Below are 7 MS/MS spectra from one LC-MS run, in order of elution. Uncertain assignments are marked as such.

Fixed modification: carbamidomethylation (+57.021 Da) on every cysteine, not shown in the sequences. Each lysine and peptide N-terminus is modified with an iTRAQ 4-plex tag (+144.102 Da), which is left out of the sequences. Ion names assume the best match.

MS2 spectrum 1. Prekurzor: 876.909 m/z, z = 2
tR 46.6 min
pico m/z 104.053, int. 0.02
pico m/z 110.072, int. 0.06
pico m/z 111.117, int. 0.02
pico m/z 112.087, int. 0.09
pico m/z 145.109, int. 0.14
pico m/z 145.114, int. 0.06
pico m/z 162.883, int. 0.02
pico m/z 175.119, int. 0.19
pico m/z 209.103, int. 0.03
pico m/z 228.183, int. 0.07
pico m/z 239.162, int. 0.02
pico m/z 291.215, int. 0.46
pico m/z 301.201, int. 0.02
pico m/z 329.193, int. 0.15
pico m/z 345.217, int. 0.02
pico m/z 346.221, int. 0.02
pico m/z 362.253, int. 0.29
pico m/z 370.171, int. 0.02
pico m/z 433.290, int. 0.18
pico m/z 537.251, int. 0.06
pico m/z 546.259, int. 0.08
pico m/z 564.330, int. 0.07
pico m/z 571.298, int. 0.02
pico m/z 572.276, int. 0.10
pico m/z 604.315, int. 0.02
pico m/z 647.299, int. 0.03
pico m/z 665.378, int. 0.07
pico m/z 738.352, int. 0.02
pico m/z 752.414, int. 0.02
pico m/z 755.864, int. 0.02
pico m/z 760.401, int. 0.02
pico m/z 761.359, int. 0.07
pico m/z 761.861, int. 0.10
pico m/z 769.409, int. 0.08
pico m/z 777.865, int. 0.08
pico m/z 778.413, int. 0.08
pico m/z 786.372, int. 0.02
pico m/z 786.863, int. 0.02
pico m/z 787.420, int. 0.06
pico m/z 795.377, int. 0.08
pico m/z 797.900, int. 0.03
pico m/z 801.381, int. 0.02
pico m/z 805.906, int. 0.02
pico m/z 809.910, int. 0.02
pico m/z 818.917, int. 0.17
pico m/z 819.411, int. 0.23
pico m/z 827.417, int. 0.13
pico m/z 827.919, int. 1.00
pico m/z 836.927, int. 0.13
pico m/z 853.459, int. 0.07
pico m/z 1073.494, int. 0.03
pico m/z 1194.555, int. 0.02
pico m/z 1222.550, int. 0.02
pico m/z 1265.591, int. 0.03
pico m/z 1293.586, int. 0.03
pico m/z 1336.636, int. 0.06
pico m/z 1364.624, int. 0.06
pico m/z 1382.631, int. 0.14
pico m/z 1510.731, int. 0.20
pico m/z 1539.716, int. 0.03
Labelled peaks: 291.215 is y1+ | 362.253 is y2+ | 433.290 is y3+ | 564.330 is y4+ | 665.378 is y5+ | 752.414 is y6+ | 853.459 is y7+ | 604.315 is b4+ | 546.259 is b9-H3PO4++ | 1222.550 is b10-H3PO4+ | 1293.586 is b11-H3PO4+ | 647.299 is b11-H3PO4++ | 1364.624 is b12-H3PO4+ | 827.919 is p-H3PO4++ | 104.053 is Imm-M | 112.087 is Imm-R-NH3 | 145.109 is tag ion
Putative IDs: {"SRSES(ph)ETSTMAAK": 0.85, "S(ph)RSESETSTMAAK": 0.05, "SRS(ph)ESETSTMAAK": 0.05}
The peaks do not settle the modification site.
Modified residues: phosphorylation on S5 | Calculated monoisotopic mass: 1751.8005 Da | Bond coverage: 8 of 12 | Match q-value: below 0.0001 | Protein match: Protein ARK2N (Ark2n, Q8BH50) | Protein's organism: Mus musculus

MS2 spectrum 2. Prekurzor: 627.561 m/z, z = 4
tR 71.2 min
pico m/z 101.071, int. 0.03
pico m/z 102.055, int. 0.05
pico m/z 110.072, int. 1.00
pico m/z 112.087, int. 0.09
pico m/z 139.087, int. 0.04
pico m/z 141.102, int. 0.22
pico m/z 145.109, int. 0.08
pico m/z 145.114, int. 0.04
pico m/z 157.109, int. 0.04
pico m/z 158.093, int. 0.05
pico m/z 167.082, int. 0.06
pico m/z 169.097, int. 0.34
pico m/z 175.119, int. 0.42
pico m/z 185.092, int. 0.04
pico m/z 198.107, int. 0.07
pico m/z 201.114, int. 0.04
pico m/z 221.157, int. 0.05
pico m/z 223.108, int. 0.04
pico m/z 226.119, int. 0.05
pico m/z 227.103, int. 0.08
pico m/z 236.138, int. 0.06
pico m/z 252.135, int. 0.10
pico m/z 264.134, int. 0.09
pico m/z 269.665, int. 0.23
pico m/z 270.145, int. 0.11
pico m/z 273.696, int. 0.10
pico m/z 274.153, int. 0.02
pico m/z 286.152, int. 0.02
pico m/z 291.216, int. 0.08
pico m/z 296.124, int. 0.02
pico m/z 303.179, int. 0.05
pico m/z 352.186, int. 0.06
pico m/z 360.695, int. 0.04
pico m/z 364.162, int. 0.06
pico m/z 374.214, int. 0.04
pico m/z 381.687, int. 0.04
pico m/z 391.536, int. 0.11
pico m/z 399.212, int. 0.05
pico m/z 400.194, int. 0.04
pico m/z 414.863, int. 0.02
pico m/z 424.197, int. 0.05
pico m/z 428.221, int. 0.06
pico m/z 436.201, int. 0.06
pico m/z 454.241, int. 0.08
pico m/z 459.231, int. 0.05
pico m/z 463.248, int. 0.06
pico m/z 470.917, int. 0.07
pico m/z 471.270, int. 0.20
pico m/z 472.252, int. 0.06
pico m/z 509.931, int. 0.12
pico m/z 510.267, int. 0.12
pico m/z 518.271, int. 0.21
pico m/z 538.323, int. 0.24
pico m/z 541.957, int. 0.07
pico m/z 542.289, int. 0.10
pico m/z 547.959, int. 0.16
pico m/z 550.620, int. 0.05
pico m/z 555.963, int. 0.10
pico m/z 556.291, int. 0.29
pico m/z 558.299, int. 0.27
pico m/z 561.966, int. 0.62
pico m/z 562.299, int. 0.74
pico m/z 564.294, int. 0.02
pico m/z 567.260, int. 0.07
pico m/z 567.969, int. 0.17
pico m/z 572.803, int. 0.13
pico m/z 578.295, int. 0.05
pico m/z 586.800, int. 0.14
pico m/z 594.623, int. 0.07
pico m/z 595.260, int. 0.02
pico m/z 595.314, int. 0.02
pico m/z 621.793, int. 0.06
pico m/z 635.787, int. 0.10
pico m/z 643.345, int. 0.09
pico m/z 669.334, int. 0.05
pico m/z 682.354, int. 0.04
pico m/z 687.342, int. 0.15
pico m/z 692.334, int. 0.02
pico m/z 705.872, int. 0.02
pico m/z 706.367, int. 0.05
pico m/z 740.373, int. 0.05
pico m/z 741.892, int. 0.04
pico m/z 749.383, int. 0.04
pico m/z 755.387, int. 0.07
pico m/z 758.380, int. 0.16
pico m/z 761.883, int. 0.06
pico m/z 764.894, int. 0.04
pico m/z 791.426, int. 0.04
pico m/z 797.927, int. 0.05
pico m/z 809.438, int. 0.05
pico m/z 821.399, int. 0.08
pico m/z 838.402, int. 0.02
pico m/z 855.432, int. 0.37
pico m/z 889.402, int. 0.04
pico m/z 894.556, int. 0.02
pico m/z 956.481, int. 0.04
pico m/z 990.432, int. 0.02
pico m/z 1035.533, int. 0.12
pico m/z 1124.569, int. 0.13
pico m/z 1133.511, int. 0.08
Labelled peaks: 175.119 is y1+ | 303.179 is y2+ | 374.214 is y3+ | 471.270 is y4+ | 236.138 is y4++ | 558.299 is y5+ | 687.342 is y6+ | 758.380 is y7+ | 855.432 is y8+ | 428.221 is y8++ | 956.481 is y9+ | 1124.569 is y11+ | 1133.511 is b9+ | 567.260 is b9++ | 635.787 is b10++ | 424.197 is b10+++ | 692.334 is b11++ | 157.109 is y1-H2O+ | 158.093 is y1-NH3+ | 286.152 is y2-NH3+ | 454.241 is y4-NH3+ | 669.334 is y6-H2O+ | 740.373 is y7-H2O+ | 838.402 is y8-NH3+ | 538.323 is b4-H3PO4+ | 269.665 is b4-H3PO4++ | 809.438 is b7-H3PO4+ | 889.402 is b7-H2O+ | 1035.533 is b9-H3PO4+ | 518.271 is b9-H3PO4++ | 586.800 is b10-H3PO4++ | 643.345 is b11-H3PO4++ | 141.102 is PA-CO internal | 167.082 is PS-H2O internal | 169.097 is PA internal | 185.092 is PS internal | 227.103 is PE internal | 252.135 is PAT-H2O internal | 270.145 is PAT internal | 364.162 is PEH internal | 101.071 is Imm-Q | 102.055 is Imm-E | 110.072 is Imm-H | 112.087 is Imm-R-NH3 | 145.109 is tag ion
Putative IDs: {"RPAS(ph)PSSPEHLPATPAESPAQR": 0.98}
Modified residues: phosphorylation on S4 | Calculated monoisotopic mass: 2506.2088 Da | Bond coverage: 12 of 21 | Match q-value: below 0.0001 | Protein match: Sin3 histone deacetylase corepressor complex component SDS3 (Suds3, Q8BR65) | Protein's organism: Mus musculus

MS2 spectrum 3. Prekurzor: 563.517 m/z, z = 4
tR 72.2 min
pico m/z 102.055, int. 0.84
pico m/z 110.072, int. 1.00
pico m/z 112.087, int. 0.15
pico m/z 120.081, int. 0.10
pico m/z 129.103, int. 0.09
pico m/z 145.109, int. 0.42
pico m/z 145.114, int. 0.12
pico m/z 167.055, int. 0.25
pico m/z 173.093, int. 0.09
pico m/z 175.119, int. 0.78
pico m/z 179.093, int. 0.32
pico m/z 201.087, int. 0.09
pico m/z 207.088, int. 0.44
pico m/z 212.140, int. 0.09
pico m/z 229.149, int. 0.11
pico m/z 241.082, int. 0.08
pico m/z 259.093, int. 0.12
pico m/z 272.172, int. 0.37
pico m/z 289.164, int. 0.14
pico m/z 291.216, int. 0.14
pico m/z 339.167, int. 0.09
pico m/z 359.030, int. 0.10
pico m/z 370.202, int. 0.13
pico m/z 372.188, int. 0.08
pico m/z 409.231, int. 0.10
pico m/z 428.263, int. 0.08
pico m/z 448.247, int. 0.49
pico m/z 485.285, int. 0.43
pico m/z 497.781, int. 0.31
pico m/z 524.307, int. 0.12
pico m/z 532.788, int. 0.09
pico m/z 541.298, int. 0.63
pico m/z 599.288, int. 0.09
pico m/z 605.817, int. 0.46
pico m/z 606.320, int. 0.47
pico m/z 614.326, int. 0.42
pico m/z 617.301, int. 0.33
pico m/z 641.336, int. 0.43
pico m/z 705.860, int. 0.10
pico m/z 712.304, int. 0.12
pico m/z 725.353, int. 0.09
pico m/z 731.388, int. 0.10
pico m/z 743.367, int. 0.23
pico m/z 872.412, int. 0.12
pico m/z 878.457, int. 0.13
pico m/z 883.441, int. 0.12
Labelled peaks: 175.119 is y1+ | 272.172 is y2+ | 409.231 is y3+ | 370.202 is y6++ | 448.247 is y8++ | 497.781 is y9++ | 541.298 is y10++ | 605.817 is y11++ | 641.336 is y12++ | 705.860 is y13++ | 712.304 is b5+ | 878.457 is y8-NH3+ | 532.788 is y10-NH3++ | 428.263 is b3-H3PO4+ | 485.285 is b4-H3PO4+ | 614.326 is b5-H3PO4+ | 743.367 is b6-H3PO4+ | 872.412 is b7-H3PO4+ | 173.093 is EA-CO internal | 201.087 is EA internal | 241.082 is EE-H2O internal | 259.093 is EE internal | 102.055 is Imm-E | 110.072 is Imm-H | 112.087 is Imm-R-NH3 | 145.109 is tag ion | 606.320 is y11++ M+1
Putative IDs: {"T(ph)LSGEEEAESVGVSSRHPR": 0.80, "TLS(ph)GEEEAESVGVSSRHPR": 0.20}
The peaks do not settle the modification site.
Protein match: BLOC-1-related complex subunit 6 (Borcs6, Q9D6W8) | Protein's organism: Mus musculus

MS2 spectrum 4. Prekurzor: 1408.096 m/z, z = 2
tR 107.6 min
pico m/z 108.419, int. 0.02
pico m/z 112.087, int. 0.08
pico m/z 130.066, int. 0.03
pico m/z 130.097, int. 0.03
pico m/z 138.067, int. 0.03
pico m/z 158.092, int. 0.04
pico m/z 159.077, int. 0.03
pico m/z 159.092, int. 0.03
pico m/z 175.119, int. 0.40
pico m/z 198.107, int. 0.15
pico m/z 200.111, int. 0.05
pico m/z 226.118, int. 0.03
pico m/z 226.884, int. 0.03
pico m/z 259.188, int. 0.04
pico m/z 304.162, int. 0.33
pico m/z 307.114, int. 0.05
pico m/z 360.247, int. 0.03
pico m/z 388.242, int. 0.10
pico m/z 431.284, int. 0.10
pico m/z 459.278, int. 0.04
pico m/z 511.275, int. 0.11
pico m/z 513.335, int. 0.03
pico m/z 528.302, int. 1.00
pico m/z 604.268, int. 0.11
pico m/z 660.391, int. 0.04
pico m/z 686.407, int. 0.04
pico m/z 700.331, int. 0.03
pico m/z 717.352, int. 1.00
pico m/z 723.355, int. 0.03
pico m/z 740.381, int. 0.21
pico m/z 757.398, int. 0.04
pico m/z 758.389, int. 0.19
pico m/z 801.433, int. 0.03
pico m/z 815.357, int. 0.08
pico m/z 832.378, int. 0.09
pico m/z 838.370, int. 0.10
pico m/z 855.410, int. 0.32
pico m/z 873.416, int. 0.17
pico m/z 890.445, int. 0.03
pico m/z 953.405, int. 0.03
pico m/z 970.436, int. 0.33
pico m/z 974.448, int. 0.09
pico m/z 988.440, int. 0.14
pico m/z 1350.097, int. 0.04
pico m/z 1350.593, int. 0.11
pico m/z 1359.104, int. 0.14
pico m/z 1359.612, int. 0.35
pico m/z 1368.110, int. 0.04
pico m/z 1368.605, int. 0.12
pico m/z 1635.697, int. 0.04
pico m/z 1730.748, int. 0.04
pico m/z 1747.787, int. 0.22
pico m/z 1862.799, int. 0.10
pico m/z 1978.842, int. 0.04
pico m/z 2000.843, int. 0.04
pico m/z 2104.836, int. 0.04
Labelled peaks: 175.119 is y1+ | 304.162 is y2+ | 604.268 is y5+ | 717.352 is y6+ | 832.378 is y7+ | 974.448 is y9+ | 1747.787 is y16+ | 1862.799 is y17+ | 388.242 is b2+ | 459.278 is b3+ | 158.092 is y1-NH3+ | 700.331 is y6-NH3+ | 815.357 is y7-NH3+ | 1730.748 is y16-NH3+ | 528.302 is b4-H3PO4+ | 740.381 is b6-H3PO4+ | 855.410 is b7-H3PO4+ | 970.436 is b8-H3PO4+ | 360.247 is a2+ | 431.284 is a3+ | 1359.104 is p-H3PO4++ | 159.077 is SA internal | 112.087 is Imm-R-NH3 | 159.092 is Imm-W | 1359.612 is p-H3PO4++ M+1
Putative IDs: {"RSAS(ph)PDDDLGSSNWEAADLGNEER": 0.98}
Modified residues: phosphorylation on S4 | Calculated monoisotopic mass: 2814.1852 Da | Bond coverage: 10 of 23 | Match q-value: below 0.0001 | Protein match: Small acidic protein (Smap, Q9R0P4) | Protein's organism: Mus musculus

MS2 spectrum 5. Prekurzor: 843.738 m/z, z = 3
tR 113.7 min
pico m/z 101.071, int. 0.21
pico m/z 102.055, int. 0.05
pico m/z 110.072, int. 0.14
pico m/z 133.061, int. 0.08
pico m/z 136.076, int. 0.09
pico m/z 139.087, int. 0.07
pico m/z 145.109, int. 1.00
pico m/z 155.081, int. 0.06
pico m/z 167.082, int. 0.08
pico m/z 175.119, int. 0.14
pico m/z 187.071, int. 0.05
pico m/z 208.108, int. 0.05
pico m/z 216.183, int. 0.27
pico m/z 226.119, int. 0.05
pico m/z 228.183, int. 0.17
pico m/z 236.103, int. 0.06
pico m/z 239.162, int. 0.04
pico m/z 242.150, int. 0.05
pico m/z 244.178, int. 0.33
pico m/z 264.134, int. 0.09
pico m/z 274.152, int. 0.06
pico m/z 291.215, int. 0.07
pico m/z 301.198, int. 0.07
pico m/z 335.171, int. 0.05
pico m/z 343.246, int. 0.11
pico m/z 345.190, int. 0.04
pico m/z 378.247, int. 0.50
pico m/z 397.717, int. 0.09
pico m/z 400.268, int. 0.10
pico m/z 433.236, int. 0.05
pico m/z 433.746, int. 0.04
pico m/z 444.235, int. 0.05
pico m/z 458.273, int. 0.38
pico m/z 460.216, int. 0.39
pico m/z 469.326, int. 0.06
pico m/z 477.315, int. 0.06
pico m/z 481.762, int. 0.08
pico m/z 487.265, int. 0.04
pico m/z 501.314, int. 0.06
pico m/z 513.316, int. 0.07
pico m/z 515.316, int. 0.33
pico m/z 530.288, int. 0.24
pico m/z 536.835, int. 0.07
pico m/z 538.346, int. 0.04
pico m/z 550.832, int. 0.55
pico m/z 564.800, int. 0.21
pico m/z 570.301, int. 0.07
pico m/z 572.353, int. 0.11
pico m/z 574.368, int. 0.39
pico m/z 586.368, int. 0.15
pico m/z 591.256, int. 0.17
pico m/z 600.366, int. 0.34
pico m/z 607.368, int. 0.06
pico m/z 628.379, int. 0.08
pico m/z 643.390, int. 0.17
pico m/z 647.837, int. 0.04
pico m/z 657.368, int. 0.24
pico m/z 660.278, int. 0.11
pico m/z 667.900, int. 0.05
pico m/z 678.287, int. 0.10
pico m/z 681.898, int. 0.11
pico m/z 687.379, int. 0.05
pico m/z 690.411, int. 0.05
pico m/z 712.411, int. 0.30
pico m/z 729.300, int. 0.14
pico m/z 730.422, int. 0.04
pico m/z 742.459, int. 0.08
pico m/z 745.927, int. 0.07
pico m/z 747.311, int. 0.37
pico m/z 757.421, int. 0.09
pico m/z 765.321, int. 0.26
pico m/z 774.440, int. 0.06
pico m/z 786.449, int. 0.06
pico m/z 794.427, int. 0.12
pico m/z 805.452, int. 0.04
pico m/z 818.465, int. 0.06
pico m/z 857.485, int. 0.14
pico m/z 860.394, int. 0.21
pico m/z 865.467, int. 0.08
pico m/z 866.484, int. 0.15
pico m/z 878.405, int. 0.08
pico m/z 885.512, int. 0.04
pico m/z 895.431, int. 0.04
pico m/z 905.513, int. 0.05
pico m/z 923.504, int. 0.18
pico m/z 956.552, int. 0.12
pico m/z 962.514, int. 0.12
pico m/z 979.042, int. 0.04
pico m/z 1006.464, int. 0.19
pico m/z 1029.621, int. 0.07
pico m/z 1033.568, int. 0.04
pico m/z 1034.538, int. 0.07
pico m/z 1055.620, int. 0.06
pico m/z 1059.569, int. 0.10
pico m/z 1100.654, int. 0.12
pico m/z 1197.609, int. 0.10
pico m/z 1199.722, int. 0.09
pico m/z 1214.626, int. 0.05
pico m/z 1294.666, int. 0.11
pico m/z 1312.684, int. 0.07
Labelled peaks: 175.119 is y1+ | 513.316 is y4+ | 657.368 is y6+ | 794.427 is y7+ | 397.717 is y7++ | 865.467 is y8+ | 433.236 is y8++ | 962.514 is y9+ | 481.762 is y9++ | 1059.569 is y10+ | 530.288 is y10++ | 274.152 is b1+ | 345.190 is b2+ | 460.216 is b3+ | 591.256 is b4+ | 678.287 is b5+ | 765.321 is b6+ | 878.405 is b7+ | 1006.464 is b8+ | 564.800 is y11-H3PO4++ | 1312.684 is y13-H3PO4+ | 660.278 is b5-H2O+ | 747.311 is b6-H2O+ | 860.394 is b7-H2O+ | 101.071 is Imm-Q | 102.055 is Imm-E | 110.072 is Imm-H | 145.109 is tag ion
Putative IDs: {"EADMSSIQIPSS(ph)PPAHGSPQLR": 0.95}
Modified residues: phosphorylation on S12 | Calculated monoisotopic mass: 2528.1852 Da | Bond coverage: 15 of 21 | Protein match: Serine/threonine-protein phosphatase 6 regulatory subunit 1 (Ppp6r1, Q7TSI3) | Protein's organism: Mus musculus

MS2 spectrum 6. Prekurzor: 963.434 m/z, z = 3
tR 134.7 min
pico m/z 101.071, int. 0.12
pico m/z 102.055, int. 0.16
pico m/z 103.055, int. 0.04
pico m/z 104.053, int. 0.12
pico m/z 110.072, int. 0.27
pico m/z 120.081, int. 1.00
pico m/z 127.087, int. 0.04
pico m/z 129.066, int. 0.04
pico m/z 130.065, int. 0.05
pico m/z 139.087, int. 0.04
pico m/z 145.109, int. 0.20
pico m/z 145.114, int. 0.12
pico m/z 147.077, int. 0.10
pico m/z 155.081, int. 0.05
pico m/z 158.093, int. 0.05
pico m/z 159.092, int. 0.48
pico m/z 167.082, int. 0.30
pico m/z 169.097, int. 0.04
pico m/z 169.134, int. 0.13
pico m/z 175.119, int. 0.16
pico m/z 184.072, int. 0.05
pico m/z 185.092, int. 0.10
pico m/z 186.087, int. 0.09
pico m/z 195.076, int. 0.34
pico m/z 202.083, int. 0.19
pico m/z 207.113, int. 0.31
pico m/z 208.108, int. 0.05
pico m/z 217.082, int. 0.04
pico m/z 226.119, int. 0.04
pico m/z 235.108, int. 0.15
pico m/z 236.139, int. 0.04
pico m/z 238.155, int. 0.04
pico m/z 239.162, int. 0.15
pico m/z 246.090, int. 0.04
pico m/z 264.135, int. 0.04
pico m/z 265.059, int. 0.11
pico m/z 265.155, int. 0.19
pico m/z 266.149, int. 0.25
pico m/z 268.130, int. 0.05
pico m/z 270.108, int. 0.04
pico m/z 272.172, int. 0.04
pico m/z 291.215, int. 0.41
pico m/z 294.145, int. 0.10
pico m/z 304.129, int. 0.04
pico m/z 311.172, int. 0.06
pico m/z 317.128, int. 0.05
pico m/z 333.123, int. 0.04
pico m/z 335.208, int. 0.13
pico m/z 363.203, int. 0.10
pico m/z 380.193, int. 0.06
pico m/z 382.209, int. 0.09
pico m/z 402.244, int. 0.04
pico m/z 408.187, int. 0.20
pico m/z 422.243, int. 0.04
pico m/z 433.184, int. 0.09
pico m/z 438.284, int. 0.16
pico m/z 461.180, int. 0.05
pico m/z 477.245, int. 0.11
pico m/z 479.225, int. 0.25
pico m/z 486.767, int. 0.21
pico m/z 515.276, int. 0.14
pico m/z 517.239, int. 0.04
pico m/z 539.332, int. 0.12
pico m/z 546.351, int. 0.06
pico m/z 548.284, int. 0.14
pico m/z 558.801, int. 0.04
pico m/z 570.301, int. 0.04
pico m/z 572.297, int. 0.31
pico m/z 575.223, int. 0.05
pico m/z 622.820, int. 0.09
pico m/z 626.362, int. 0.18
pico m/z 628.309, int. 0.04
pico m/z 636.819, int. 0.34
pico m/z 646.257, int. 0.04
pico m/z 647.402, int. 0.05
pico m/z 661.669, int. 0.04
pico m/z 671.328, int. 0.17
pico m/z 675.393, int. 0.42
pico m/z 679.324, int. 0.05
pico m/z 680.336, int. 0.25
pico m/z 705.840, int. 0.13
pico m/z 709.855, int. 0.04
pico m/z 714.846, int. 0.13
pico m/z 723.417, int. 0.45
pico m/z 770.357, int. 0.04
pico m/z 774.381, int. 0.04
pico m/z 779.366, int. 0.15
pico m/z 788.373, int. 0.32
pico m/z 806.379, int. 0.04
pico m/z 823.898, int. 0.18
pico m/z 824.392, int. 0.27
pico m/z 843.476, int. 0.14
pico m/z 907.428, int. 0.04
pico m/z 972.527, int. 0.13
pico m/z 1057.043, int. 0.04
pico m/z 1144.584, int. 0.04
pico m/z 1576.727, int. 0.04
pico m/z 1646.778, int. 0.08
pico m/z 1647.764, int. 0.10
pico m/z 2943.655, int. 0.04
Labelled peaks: 265.155 is y2+ | 546.351 is b2+ | 675.393 is b3+ | 843.476 is b5+ | 422.243 is b5++ | 972.527 is b6+ | 486.767 is b6++ | 515.276 is b7++ | 572.297 is b8++ | 636.819 is b9++ | 680.336 is b10++ | 788.373 is b12++ | 1646.778 is b13+ | 823.898 is b13++ | 628.309 is b9-NH3++ | 671.328 is b10-H2O++ | 714.846 is b11-H2O++ | 779.366 is b12-H2O++ | 647.402 is a3+ | 311.172 is PVN internal | 317.128 is NAM internal | 333.123 is MNS internal | 382.209 is PVNA internal | 461.180 is PS(ph)PV internal | 575.223 is PS(ph)PVN internal | 646.257 is PS(ph)PVNA internal | 102.055 is Imm-E | 104.053 is Imm-M | 120.081 is Imm-F | 145.109 is tag ion | 824.392 is b13++ M+1
Putative IDs: {"EKEPAEGNESSEAPS(ph)PVNAMNSFV": 0.75, "EKEPAEGNESSEAPSPVNAMNS(ph)FV": 0.15}
The peaks do not settle the modification site.
Protein match: Neuronal cell adhesion molecule (Nrcam, Q810U4) | Protein's organism: Mus musculus

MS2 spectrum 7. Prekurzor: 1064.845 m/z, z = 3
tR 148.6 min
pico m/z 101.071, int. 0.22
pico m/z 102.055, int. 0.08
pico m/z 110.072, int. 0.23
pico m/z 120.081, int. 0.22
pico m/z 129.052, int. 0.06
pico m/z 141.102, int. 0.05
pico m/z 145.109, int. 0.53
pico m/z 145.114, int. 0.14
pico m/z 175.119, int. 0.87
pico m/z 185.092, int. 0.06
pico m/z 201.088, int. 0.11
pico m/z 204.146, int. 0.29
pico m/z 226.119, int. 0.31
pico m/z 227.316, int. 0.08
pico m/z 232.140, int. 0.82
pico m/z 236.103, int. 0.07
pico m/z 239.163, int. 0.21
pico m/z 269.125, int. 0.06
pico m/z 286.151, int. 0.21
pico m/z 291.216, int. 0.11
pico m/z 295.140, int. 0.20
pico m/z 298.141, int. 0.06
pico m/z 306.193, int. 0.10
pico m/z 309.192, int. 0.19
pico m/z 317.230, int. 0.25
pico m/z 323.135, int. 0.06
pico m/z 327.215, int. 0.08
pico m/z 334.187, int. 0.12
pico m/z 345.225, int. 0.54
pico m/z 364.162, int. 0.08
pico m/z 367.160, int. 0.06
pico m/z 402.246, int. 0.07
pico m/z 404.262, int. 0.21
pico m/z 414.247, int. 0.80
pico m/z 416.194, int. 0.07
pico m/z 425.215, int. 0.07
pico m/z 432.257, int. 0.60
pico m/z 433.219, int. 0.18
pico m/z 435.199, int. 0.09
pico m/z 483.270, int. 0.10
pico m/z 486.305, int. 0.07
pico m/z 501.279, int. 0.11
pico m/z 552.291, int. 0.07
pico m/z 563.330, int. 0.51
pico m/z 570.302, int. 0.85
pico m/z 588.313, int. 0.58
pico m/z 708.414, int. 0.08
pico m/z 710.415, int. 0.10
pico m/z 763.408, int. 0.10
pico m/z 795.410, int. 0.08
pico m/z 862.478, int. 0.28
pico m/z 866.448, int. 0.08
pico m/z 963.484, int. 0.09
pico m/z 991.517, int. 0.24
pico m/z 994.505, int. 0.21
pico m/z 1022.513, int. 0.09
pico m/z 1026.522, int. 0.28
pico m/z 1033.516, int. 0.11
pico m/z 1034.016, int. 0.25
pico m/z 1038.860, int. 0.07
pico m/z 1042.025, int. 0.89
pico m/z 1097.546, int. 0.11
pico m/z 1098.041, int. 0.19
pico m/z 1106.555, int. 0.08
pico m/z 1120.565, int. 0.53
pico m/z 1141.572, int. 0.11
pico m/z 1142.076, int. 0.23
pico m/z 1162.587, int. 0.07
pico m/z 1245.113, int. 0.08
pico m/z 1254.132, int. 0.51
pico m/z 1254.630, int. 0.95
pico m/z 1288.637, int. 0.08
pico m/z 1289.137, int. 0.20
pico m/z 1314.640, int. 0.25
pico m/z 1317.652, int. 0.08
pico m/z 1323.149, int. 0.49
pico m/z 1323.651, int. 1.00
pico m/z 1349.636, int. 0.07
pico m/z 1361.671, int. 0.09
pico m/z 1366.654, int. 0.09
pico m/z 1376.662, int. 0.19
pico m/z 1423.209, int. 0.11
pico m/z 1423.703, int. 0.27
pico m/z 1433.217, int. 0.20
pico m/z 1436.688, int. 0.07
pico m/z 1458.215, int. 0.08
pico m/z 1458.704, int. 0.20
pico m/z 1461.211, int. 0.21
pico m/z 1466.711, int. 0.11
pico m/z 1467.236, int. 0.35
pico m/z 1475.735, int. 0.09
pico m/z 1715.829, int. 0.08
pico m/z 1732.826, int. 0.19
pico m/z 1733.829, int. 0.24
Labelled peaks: 175.119 is y1+ | 563.330 is y4+ | 763.408 is y6+ | 862.478 is y7+ | 991.517 is y8+ | 1120.565 is y9+ | 1732.826 is y15+ | 1042.025 is y18++ | 1141.572 is y20++ | 1254.132 is y22++ | 232.140 is b1+ | 345.225 is b2+ | 432.257 is b3+ | 286.151 is y2-NH3+ | 433.219 is y3-NH3+ | 1715.829 is y15-NH3+ | 1033.516 is y18-NH3++ | 1097.546 is y19-NH3++ | 1245.113 is y22-H2O++ | 1288.637 is y23-H3PO4++ | 327.215 is b2-H2O+ | 414.247 is b3-H2O+ | 501.279 is b4-H2O+ | 588.313 is b5-H3PO4+ | 1323.149 is b24-H3PO4++ | 1436.688 is b25-H2O++ | 204.146 is a1+ | 317.230 is a2+ | 404.262 is a3+ | 201.088 is AE internal | 226.119 is PQ internal | 298.141 is PAE internal | 425.215 is PQAQ internal | 101.071 is Imm-Q | 102.055 is Imm-E | 120.081 is Imm-F | 145.109 is tag ion | 1034.016 is y18-NH3++ M+1 | 1098.041 is y19-NH3++ M+1 | 1142.076 is y20++ M+1 | 1254.630 is y22++ M+1 | 1289.137 is y23-H3PO4++ M+1 | 1323.651 is b24-H3PO4++ M+1 | 1733.829 is y15+ M+1
Putative IDs: {"SLSSS(ph)PQAQPPRPAELSDEEVAELFQR": 0.90, "SLSS(ph)SPQAQPPRPAELSDEEVAELFQR": 0.10}
The peaks do not settle the modification site.
Modified residues: phosphorylation on S5 | Calculated monoisotopic mass: 3191.5258 Da | Bond coverage: 13 of 26 | Protein match: GRIP1-associated protein 1 (Gripap1, Q8VD04) | Protein's organism: Mus musculus

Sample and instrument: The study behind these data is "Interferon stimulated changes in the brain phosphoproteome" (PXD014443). organism=Mus musculus. Experimental condition: material: primary astrocytes; extract: singly phosphorylated peptides; fraction: 2. Proteins were proteolysed with trypsin. Which instrument? Q Exactive.